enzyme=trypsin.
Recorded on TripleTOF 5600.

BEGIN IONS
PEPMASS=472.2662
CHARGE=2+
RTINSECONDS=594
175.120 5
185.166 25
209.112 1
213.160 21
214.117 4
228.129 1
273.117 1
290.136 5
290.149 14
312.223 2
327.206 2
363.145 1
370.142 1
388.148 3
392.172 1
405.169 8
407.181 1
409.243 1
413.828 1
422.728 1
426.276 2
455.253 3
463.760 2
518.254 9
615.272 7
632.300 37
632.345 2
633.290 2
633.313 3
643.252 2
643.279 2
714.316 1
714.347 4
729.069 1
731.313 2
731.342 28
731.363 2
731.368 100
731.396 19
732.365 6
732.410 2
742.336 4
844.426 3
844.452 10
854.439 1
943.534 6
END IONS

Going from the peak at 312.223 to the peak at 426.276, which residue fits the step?
Measured gap 114.053 versus residue mass 114.043: a match to asparagine (N).

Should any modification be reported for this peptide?
No, none.

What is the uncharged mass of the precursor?
A neutral mass of 942.518 Da follows from (m/z − 1.00728) × 2.

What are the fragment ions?
175.12: y1, 290.15: y2, 405.17: y3, 518.25: y4, 632.30: y5, 731.37: y6, 844.45: y7, 422.73: y7^2, 213.16: b2, 312.22: b3, 426.28: b4, 273.12: y2-NH3, 388.15: y3-NH3, 615.27: y5-NH3, 714.35: y6-NH3, 409.24: b4-NH3, 185.17: a2, 214.12: internal VN, 732.37: y6 13C

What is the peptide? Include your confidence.
#1 VIVNLDDR 99%

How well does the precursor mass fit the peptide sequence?
The error is +4.7 ppm relative to the theoretical m/z of 472.2640.

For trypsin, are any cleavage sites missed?
Zero.